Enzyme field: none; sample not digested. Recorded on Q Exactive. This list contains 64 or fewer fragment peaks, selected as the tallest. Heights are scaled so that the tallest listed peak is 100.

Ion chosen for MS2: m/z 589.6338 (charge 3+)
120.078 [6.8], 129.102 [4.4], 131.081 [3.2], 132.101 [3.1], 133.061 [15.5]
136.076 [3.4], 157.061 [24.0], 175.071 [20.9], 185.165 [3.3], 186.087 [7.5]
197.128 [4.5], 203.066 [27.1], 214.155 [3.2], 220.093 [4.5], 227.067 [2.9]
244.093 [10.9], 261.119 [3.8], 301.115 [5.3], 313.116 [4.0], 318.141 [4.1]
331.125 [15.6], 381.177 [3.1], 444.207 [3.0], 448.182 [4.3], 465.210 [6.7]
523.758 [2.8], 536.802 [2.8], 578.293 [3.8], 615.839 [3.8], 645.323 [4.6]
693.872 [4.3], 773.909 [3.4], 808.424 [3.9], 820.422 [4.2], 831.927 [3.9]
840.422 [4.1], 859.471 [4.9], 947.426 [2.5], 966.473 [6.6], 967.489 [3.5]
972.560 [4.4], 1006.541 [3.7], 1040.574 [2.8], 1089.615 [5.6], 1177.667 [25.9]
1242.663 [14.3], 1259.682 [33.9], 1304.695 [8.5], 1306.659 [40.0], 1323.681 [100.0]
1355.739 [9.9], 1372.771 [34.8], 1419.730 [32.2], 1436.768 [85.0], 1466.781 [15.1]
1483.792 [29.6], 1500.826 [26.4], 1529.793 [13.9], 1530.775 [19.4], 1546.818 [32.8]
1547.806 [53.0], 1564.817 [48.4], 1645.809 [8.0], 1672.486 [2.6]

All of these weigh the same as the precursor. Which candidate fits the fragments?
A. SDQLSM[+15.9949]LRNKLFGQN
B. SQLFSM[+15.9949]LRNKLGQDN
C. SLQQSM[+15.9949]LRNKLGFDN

A, namely SDQLSM[+15.9949]LRNKLFGQN. Series b and y, matched ions: 14 for A, 2 for B and 2 for C.

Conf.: near certain, 99%
Identified fragments:
1323.68 → y11
1436.77 → y12
1547.81 → y13-NH3
1564.82 → y13
1306.66 → y11-NH3
1372.77 → y12-CH4SO
1259.68 → y11-CH4SO
1546.82 → y13-H2O
1419.73 → y12-NH3
203.07 → b2
1500.83 → y13-CH4SO
175.07 → a2
331.13 → b3
133.06 → y1
244.09 → y2-NH3
186.09 → GQ internal
120.08 → immonium F
465.21 → y4
1089.62 → y9
301.12 → y3-NH3
448.18 → y4-NH3
820.42 → y7
840.42 → y14++
318.14 → y3
313.12 → b3-H2O
261.12 → y2
578.29 → y5
773.91 → y13-H2O++
444.21 → b4
536.80 → y9-NH3++